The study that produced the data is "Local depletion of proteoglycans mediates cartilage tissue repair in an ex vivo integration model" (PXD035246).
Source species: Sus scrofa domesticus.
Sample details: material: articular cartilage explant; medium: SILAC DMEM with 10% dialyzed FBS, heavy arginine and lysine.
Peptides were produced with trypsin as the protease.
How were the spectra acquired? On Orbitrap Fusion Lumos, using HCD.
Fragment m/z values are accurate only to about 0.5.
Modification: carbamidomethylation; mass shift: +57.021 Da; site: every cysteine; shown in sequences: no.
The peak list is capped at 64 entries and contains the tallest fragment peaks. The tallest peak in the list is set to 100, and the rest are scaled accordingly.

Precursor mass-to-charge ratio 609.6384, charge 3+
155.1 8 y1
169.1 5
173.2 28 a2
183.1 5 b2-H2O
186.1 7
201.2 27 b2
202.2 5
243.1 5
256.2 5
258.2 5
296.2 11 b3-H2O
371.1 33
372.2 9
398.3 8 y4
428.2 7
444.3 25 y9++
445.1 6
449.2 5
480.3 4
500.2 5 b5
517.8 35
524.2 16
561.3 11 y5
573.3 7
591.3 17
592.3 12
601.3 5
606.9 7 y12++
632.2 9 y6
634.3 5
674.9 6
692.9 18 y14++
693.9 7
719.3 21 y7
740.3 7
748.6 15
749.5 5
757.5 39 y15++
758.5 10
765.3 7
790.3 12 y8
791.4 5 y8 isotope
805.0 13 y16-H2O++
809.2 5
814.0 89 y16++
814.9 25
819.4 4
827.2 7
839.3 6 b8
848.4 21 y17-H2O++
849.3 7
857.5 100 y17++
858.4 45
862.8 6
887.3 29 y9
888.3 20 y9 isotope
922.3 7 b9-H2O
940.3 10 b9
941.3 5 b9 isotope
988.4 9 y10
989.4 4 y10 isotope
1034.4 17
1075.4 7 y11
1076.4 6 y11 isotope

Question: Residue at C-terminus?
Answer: Lysine, i.e. K.

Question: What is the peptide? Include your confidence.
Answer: LSLEGDHSTPASAYGSVK(+8.01), near certain, 99%

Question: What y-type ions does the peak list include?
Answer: y1, y4, y5, y6, y7, y8, y9, y10, y11, y12, y14, y15, y16 and y17.

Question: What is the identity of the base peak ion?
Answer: Peak m/z 857.5 -> y17++: the last 17 residues (SLEGDHSTPASAYGSVK), charge 2+.

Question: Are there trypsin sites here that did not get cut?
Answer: No, none.